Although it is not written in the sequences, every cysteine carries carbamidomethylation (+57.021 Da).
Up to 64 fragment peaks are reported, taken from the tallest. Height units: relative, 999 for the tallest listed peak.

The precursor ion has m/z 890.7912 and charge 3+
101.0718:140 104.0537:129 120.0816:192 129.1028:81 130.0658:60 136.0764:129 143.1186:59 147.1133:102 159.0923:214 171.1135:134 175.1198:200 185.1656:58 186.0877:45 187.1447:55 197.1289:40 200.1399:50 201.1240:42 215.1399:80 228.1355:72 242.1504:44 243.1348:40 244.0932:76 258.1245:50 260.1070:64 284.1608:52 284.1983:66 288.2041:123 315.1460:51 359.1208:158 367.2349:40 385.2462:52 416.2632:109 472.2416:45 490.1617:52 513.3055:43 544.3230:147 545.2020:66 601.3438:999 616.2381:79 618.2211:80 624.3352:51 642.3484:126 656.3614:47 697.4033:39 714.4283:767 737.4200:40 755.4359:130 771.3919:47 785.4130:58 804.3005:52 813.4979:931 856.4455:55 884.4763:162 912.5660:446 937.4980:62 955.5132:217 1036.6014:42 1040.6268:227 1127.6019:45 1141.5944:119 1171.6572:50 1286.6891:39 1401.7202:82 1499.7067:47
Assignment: VALTQELEAWQDDMQVVIGQQLR
Confidence: near certain
PTMs: none
Elemental formula: C116H188N32O38S
Intensity explained: 85%
From protein: BICD family-like cargo adapter 2 (BICDL2, A1A5D9)
Location: 443-465
Protein's organism: Homo sapiens
Precursor neutral mass: 2669.352 Da
Order not shown by the fragments: V1-A2
Labelled peaks: 101.07 (Imm-Q); 104.05 (Imm-M); 143.12 (a2); 159.09 (Imm-W); 171.11 (b2); 175.12 (y1); 186.09 (internal GQ); 187.14 (internal LT-CO); 197.13 (internal LT-H2O); 200.14 (internal QV-CO); 215.14 (internal LT); 228.14 (internal QV); 242.15 (internal QL); 243.13 (internal EL); 244.09 (internal QD); 258.12 (internal AW); 260.11 (internal MQ); 284.20 (b3); 288.20 (y2); 315.15 (internal WQ); 359.12 (internal QDD); 367.23 (b4-H2O); 385.25 (b4); 416.26 (y3); 472.24 (internal LTQE); 490.16 (internal QDDM); 513.31 (b5); 544.32 (y4); 545.20 (internal WQDD); 601.34 (y5); 624.34 (b6-H2O); 642.35 (b6); 697.40 (y6-NH3); 714.43 (y6); 737.42 (b7-H2O); 755.44 (b7); 813.50 (y7); 884.48 (b8); 912.57 (y8); 937.50 (b9-H2O); 955.51 (b9); 1040.63 (y9); 1141.59 (b10); 1171.66 (y10); 1286.69 (y11); 1401.72 (y12); 1499.71 (b13)

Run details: The sample comes from Homo sapiens. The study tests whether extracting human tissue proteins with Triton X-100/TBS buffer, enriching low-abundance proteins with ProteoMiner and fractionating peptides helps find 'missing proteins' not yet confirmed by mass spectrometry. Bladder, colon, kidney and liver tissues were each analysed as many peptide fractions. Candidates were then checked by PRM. Recorded for this sample: material: bladder tissue; method: LC-MS/MS, Q Exactive HF. The protein sample was treated with trypsin for digestion. Frag. method: HCD.